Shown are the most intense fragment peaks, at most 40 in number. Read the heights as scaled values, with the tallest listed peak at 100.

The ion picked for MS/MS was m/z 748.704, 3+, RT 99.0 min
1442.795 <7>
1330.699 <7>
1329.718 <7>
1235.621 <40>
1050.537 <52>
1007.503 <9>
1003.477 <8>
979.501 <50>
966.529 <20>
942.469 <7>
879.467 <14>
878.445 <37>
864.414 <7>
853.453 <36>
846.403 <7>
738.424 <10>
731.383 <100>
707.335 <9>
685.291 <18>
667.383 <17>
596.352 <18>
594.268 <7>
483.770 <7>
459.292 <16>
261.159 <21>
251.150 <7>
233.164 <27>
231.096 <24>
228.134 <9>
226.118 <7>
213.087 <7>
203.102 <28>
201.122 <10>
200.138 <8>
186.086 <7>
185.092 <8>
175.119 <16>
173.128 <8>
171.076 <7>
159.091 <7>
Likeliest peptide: TESEM[+15.9949]AHLYSLLDAAHAQLK
Confidence: strong
Alternatives: none close
Chemical formula: C97H154N26O33S
Explained intensity: 29%
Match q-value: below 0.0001
Protein match: TOM70 (MEDL_47687, A0A8S3U2T2)
Protein positions: 378-397
Organism: Mytilus edulis
Neutral mass: 2243.090 Da
Fragment annotation: 203.102 -> a2; 213.087 -> b2-H2O; 231.096 -> b2; 459.292 -> y4; 483.770 -> y9²⁺; 596.352 -> y5; 667.383 -> y6; 738.424 -> y7; 853.453 -> y8; 966.529 -> y9; 1007.503 -> y18²⁺; 1329.718 -> y12; 1442.795 -> y13

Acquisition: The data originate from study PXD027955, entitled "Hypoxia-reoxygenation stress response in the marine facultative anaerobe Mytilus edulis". The sample is from Mytilus edulis. Sample conditions: material: digestive gland mitochondria; extract: phosphoprotein enrichment; treatment: normoxic control. Protease: trypsin. The instrument used was Q Exactive.